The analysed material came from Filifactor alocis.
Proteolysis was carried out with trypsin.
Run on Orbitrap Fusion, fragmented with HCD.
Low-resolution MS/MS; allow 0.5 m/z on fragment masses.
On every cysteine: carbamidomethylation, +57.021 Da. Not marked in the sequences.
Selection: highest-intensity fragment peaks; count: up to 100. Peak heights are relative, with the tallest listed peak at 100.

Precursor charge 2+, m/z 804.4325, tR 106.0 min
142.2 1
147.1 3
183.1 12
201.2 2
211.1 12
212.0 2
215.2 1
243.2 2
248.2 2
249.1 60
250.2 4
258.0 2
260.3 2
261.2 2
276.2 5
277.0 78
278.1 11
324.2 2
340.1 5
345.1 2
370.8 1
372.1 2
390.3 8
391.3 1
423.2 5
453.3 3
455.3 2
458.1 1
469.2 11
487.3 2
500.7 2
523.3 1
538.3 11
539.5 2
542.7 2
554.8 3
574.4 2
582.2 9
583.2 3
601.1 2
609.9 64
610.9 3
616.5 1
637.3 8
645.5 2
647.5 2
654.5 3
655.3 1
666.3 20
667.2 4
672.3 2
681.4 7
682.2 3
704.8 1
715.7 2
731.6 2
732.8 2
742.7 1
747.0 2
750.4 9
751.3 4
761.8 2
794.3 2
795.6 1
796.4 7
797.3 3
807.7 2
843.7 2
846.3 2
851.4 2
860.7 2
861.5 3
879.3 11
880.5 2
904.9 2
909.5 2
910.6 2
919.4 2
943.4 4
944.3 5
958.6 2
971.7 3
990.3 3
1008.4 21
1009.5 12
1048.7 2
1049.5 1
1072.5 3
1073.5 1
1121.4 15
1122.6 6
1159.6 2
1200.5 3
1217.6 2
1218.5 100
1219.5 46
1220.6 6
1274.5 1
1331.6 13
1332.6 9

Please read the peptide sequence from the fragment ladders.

Precursor m/z 804.4325 at 2+ works out to 1606.850 Da neutral mass.

Series: y; read from: C-terminus; start: water plus a proton (19.018):
y1 147.1: +128.1 = K/Q
y2 276.2: +129.1 = E
y3 423.2: +147.0 = F
y4 538.3: +115.1 = D
y5 637.3: +99.0 = V
y6 750.4: +113.1 = L/I
y7 879.3: +128.9 = E
y8 1008.4: +129.1 = E
y9 1121.4: +113.0 = L/I
y10 1218.5: +97.1 = P
y11 1331.6: +113.1 = L/I
End of the y ladder to MH+: 276.3 = maybe E + F, or E + M(+15.99), or L/I + Y; order not shown

We read the b series from the N-terminus, starting from a proton (1.007):
b2 277.0: +276.0 = maybe E + F, or E + M(+15.99), or L/I + Y; order not shown
b3 390.3: +113.3 = L/I
b? 1332.6: +942.3 = a gap, left open
Last b -> MH+ - H2O (whole peptide): 257.2 = maybe A + W, or C(+57.02) + P, or E + K/Q, or R + T; order not shown

Putting the steps together: [276.0 Da]LPLEELVDFE(K/Q). This is not a full sequence. Read L as L or I.

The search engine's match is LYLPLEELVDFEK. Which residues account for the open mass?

LY weighs 276.147, for the gap of 276.0.
Total: 1606.849 Da calculated, 1606.850 Da from the precursor.

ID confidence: 99%
Annotation: 147.1: y1; 249.1: a2; 258.0: y2-H2O; 276.2: y2; 277.0: b2; 372.1: b3-H2O; 390.3: b3; 391.3: b3 M+1; 423.2: y3; 469.2: b4-H2O; 538.3: y4; 582.2: b5-H2O; 609.9: y10(2+); 637.3: y5; 666.3: y11(2+); 750.4: y6; 751.3: y6 M+1; 879.3: y7; 943.4: a8; 990.3: y8-H2O; 1008.4: y8; 1009.5: y8 M+1; 1121.4: y9; 1122.6: y9 M+1; 1200.5: y10-H2O; 1218.5: y10; 1219.5: y10 M+1; 1331.6: y11; 1332.6: b11